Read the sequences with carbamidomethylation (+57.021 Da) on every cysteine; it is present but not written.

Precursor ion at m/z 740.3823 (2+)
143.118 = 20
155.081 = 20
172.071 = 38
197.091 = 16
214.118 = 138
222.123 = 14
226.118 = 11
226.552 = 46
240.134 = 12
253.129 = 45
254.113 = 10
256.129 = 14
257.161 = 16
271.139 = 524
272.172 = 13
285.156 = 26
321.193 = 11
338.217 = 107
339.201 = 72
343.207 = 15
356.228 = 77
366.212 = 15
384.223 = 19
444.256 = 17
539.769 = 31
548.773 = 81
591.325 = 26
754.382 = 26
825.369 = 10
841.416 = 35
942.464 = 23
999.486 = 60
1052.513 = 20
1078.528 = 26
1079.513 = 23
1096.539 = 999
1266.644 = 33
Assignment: VNGIPGTSYFTAPR, probability 0.99
Modified residues: none; Formula: C67H102N18O20; Error: -1.2 ppm; Matched intensity: 87%; Backbone bonds with an ion: 11 of 13; Source protein: Ig-like domain (Group 3) (CBS1_04245, A0ABX5QRR5); Protein's organism: Fervidobacterium changbaicum; Neutral mass: 1478.750 Da; Order taken from the database: V1-N2, P13-R14
Interpreted peaks: {"PG internal": 155.081, "NG internal": 172.071, "b2-NH3+": 197.091, "b2+": 214.118, "b3-H2O+": 253.129, "b3-NH3+": 254.113, "PGT internal": 256.129, "b3+": 271.139, "y2+": 272.172, "NGI internal": 285.156, "y3+": 343.207, "a4+": 356.228, "b4-H2O+": 366.212, "b4+": 384.223, "y4+": 444.256, "y10-H2O++": 539.769, "y10++": 548.773, "y5+": 591.325, "y6+": 754.382, "y7+": 841.416, "y8+": 942.464, "y9+": 999.486, "y10-H2O+": 1078.528, "y10-NH3+": 1079.513, "y10+": 1096.539, "y12+": 1266.644}

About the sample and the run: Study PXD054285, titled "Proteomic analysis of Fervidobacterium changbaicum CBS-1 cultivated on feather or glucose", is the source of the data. Sample from Fervidobacterium changbaicum. Bead-beating protein extraction, short SDS-PAGE migration, single band excision, cysteine alkylation, trypsin digestion; Exploris 480 data-dependent acquisition, label-free spectral counting. Recorded for this sample: strain: CBS-1; genome: CP026721. Proteins were digested with trypsin. Instrument used: Orbitrap Exploris 480.